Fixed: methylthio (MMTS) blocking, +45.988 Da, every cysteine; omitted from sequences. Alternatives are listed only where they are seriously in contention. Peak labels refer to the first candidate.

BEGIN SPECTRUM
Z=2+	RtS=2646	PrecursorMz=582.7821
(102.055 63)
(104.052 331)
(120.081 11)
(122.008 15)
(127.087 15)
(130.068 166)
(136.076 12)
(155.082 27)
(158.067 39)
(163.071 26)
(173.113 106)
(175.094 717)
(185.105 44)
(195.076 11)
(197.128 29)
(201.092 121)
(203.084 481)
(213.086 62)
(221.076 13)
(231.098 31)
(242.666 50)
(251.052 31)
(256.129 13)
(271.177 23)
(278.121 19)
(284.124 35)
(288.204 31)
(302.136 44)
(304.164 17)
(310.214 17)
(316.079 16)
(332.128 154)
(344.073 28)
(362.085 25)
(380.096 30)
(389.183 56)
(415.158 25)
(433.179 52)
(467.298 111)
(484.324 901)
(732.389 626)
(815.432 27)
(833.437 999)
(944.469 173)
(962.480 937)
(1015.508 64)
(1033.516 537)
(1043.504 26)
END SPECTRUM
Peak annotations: 288.20 y2, 484.32 y4, 732.39 y6, 833.44 y7, 962.48 y8, 1033.52 y9, 203.08 b2, 332.13 b3, 433.18 b4, 271.18 y2-NH3, 467.30 y4-NH3, 815.43 y7-H2O, 944.47 y8-H2O, 1015.51 y9-H2O, 197.13 int. VP, 213.09 int. ET-H2O, 231.10 int. ET, 251.05 int. TC, 284.12 int. AET-H2O, 302.14 int. AET, 310.21 int. PVL, 362.09 int. ETC-H2O, 380.10 int. ETC, 102.06 imm. E, 104.05 imm. M
Leading candidate: MAETCVPVLR (0.99)
Modified residues: only the fixed ones
Formula: C48H85N13O14S3
Share of listed intensity explained: 79%
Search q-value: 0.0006
Observed mass: 1163.550 Da
Order not shown by the fragments: C5-V6, P7-V8, L9-R10

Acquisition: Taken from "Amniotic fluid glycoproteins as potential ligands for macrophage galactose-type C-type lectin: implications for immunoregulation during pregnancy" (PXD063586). The sample was sourced from Homo sapiens. The sample: material: amniotic fluid. Proteolysis was carried out with trypsin. Instrument used: Orbitrap Exploris 480.